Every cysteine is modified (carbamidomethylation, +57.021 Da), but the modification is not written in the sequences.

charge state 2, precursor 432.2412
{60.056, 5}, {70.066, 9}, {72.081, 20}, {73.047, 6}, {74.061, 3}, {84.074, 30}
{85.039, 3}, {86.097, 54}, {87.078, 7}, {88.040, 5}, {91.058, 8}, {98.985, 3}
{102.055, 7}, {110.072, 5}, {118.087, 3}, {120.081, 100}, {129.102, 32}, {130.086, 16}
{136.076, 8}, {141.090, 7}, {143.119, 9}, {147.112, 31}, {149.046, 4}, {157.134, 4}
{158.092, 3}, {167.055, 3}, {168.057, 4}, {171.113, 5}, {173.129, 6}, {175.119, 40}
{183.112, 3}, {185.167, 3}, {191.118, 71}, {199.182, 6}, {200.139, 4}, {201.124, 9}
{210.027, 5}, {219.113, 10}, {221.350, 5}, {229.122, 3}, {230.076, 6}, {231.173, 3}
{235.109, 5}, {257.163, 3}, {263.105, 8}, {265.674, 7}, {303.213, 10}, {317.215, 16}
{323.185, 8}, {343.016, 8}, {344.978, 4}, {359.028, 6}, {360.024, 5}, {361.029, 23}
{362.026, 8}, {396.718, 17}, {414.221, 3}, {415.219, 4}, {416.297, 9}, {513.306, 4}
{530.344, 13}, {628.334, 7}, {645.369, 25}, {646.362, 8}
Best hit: AFDNLKR 99%
Modified residues: none | Mass error: +2.0 ppm | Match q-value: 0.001 | Source protein: Zinc metalloprotease ZmpB (zmpB, Q9L7Q2) | Position in protein: 1398-1404 | Order taken from the database: none
What each peak is:
86.097 → Imm-L/I
88.040 → Imm-D
120.081 → Imm-F
158.092 → y1-NH3
175.119 → y1
191.118 → a2
219.113 → b2
230.076 → int. DN
235.109 → int. FD-CO
257.163 → y4-NH3(2+)
263.105 → int. FD
265.674 → y4(2+)
303.213 → y2
323.185 → y5(2+)
396.718 → y6(2+)
416.297 → y3
513.306 → y4-NH3
530.344 → y4
628.334 → y5-NH3
645.369 → y5

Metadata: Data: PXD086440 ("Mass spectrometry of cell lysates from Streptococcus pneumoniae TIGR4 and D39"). Species listed for the study: Streptococcus pneumoniae TIGR4 and Streptococcus pneumoniae D39. Conditions of this sample: strain: TIGR4; genotype: wild type; material: cell lysate; extract: size-exclusion fractions 4-5, >10 kDa, SDS-PAGE band. The sample was digested using trypsin. Tandem mass spectra were obtained on Q Exactive HF.